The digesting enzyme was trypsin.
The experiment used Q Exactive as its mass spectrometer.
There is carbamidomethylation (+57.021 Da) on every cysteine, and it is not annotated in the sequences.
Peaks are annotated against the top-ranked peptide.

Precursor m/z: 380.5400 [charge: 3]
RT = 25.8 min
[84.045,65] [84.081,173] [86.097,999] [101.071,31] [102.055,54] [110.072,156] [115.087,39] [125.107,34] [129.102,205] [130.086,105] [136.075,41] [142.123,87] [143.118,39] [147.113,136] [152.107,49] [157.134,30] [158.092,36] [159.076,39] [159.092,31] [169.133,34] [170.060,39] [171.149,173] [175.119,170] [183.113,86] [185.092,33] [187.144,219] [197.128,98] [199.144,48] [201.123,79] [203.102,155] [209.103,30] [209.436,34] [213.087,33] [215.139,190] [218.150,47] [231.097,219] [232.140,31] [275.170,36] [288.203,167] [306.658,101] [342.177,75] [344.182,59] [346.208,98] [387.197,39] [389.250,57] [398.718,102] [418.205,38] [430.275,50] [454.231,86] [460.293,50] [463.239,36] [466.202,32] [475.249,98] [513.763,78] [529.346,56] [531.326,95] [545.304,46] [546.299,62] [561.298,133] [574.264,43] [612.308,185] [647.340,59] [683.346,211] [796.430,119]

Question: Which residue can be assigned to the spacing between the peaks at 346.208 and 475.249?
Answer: Measured gap 129.041 versus residue mass 129.043: a match to glutamate (E).

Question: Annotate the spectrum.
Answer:
y1 +K 147.11
y2 +A 218.15
y3 +G 275.17
y4 +A 346.21
y5 +E 475.25
y6 +H 612.31
y6^2 306.66
y7 +A 683.35
y7^2 342.18
y8 +L 796.43
y8^2 398.72
y9^2 +E 463.24
y10^2 +T 513.76
b2 +LT 215.14
b3 +E 344.18
y1-H2O 129.10
y1-NH3 130.09
y2-NH3 201.12
y9-H2O^2 454.23
b2-H2O 197.13
a2 187.14
int. TE-CO 203.10
int. AH 209.10
int. TE-H2O 213.09
int. TE 231.10
immonium E-H2O 84.05
immonium K-NH3 84.08
immonium L/I 86.10
immonium E 102.06
immonium H 110.07

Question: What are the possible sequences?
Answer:
- LTELAHEAGAK [almost certain, 99%]

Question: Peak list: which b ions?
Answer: b2 and b3.

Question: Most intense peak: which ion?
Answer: The identity of the m/z 86.097 peak is immonium L/I: the immonium ion of leucine or isoleucine.

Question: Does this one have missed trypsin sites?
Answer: Missed cleavages: none.